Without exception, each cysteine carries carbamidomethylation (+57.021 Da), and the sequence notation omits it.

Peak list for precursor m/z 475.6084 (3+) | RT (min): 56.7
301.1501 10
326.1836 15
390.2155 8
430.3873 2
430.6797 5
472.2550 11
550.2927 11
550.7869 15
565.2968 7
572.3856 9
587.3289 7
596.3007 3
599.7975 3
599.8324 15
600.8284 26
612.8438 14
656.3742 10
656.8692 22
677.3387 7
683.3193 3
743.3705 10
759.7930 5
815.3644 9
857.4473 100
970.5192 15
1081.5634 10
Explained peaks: y8 857.45; y9 970.52; y10++ 550.29; y11++ 599.83; y12++ 656.37; y7-NH3 743.37; y10-H2O 1081.56
Best candidate: ILVELPGAKDVDR
Match probability: 0.90
Competing matches: none found
Modified residues: none | Calculated monoisotopic mass: 1423.8035 Da | Intensity explained: 49% | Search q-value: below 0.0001

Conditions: Origin (species): Flavobacterium johnsoniae. Conditions of this sample: medium: CYE medium. Digestion of the proteins employed trypsin. Measurements were performed with timsTOF Pro as the instrument.